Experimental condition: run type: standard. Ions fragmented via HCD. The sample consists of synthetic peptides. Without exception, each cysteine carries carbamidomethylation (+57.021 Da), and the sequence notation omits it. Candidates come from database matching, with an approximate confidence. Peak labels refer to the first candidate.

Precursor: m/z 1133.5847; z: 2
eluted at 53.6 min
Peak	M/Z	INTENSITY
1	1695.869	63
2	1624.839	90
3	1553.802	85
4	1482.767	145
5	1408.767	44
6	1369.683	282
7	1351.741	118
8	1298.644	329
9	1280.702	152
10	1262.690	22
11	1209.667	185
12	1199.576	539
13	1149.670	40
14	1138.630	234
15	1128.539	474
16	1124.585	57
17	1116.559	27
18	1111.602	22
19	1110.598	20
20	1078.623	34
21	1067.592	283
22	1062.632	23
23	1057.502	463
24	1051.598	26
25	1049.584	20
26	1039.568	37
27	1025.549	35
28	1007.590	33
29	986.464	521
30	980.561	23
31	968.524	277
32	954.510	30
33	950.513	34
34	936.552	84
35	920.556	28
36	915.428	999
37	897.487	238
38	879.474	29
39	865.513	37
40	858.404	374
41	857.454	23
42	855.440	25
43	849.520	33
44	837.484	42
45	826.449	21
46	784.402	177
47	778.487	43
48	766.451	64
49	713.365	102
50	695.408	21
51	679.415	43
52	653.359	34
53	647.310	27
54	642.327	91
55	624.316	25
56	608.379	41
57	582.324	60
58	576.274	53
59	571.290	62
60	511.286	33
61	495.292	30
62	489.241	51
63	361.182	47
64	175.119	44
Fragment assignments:
  175.119 y1 +R
  361.182 y3 +GE
  489.241 y5 +GA
  576.274 y6 +S
  647.310 y7 +A
  858.404 y9 +PN
  915.428 y10 +G
  986.464 y11 +A
  1057.502 y12 +A
  1128.539 y13 +A
  1199.576 y14 +A
  1298.644 y15 +V
  1369.683 y16 +A
  1482.767 y17 +L
  1553.802 y18 +A
  1624.839 y19 +A
  1695.869 y20 +A
  571.290 b6
  642.327 b7 +A
  713.365 b8 +A
  784.402 b9 +A
  897.487 b10 +L
  968.524 b11 +A
  1067.592 b12 +V
  1138.630 b13 +A
  1209.667 b14 +A
  1280.702 b15 +A
  1351.741 b16 +A
  1408.767 b17 +G
  624.316 b7-H2O
  879.474 b10-H2O
  950.513 b11-H2O
  1049.584 b12-H2O
  1262.690 b15-H2O
  1124.585 p-H2O++
  495.292 PALAAA internal
Assignment: MASPALAAALAVAAAAGPNASGAGER
Certainty: firm
Bonds covered: 17 of 25; Observed mass: 2265.155 Da